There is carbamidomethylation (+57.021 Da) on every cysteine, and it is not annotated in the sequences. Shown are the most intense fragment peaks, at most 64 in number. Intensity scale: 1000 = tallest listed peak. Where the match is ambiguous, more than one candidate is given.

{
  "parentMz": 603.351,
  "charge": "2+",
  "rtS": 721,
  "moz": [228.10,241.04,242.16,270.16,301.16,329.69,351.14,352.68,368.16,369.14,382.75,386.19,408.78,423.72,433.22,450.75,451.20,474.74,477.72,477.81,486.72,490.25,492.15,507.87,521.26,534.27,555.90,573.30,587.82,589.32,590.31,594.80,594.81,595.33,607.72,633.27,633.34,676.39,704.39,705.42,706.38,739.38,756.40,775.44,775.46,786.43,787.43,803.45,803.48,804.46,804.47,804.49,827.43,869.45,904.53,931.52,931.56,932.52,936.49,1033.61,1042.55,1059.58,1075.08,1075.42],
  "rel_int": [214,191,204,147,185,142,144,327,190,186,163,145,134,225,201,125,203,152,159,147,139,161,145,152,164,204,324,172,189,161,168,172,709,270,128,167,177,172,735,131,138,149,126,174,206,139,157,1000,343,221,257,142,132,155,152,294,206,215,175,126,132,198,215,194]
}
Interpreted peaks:
y_5 573.30
y_8 936.49
b_2 270.16
b_3 433.22
b_4 534.27
b_5 633.34
b_6 704.39
b_6++ 352.68
b_7 803.45
b_8 931.52
b_9 1059.58
y_3-NH3 386.19
y_7-NH3 756.40
b_7-NH3 786.43
b_9-NH3 1042.55
a_2 242.16
prec-H2O++ 594.81
b_6 isotope 705.42
Proposed sequence: RIYTVAVQQK (firm)
Calculated mass: 1204.6928 Da; Intensity explained: 39%; Cleavages seen: 8 of 9; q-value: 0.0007; Protein match: Cytochrome f, chloroplastic (petA, Q8GZR2); Position in protein: 400-409; Observed mass: 1204.687 Da; Order not shown by the fragments: R1-I2

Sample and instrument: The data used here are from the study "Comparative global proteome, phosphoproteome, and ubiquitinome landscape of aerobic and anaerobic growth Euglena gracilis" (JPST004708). The sample was obtained from Euglena gracilis. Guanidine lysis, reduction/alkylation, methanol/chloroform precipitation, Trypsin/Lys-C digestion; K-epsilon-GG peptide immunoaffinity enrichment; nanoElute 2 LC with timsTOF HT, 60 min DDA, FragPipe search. Conditions of this sample: strain: NIES-48; material: cells; treatment: aerobic; medium: nitrogen-free modified Cramer-Myers medium pH 3.5; extract: K-epsilon-GG ubiquitin remnant peptide enrichment; method: timsTOF HT, 60 min gradient, DDA. Digestion enzyme: trypsin. Fragment masses are of low resolution, good to about 0.5 m/z.